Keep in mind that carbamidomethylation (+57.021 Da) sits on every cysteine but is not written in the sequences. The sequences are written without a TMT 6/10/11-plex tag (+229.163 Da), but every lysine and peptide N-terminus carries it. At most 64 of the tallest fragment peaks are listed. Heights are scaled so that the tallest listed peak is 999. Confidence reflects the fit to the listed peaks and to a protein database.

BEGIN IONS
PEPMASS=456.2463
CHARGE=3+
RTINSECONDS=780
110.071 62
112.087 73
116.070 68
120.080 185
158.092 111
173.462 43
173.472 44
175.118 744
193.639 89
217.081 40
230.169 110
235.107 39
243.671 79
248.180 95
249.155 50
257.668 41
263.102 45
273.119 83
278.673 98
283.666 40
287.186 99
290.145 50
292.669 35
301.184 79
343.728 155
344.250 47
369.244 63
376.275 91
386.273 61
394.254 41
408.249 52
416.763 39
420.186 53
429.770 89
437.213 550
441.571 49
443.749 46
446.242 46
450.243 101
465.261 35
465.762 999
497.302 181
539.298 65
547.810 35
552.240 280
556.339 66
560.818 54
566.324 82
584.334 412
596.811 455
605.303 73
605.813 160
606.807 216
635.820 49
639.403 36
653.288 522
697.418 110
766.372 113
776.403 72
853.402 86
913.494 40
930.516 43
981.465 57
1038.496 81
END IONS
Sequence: RQSLTDFDR [99%]
PTMs: only the fixed ones | Precursor mass error: -2.4 ppm | Explained intensity: 73% | Cleavages seen: 8 of 8
Peak identities:
- y1, 175.118
- y2, 290.145
- y3, 437.213
- y4, 552.240
- y5, 653.288
- y6, 766.372
- y7, 853.402
- y8, 981.465
- b1, 386.273
- b1++, 193.639
- b2++, 257.668
- b3++, 301.184
- b5++, 408.249
- b6, 930.516
- b6++, 465.762
- b7++, 539.298
- b8++, 596.811
- y1-NH3, 158.092
- y2-NH3, 273.119
- y3-NH3, 420.186
- b2-NH3, 497.302
- b2-NH3++, 249.155
- b3-NH3, 584.334
- b3-NH3++, 292.669
- b4-NH3, 697.418
- b6-NH3, 913.494
- precursor-H2O+++, 450.243
- int(TD), 217.081
- int(DF-CO), 235.107
- int(DF), 263.102
- imm. R-NH3, 112.087
- imm. F, 120.080
- whole tag, 230.169

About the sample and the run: The sample was taken from Thermochaetoides thermophila. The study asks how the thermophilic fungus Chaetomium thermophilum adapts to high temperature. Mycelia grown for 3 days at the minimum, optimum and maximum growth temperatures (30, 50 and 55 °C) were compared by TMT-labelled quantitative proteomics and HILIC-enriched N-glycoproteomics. The sample: strain: CGMCC 3.17990; material: mycelium; medium: CCM medium; time: 3 days growth; temperature: 30, 50 and 55 °C mixed in one TMT set; fraction: 18. The protease used was trypsin. Measured on Q Exactive Plus (HCD).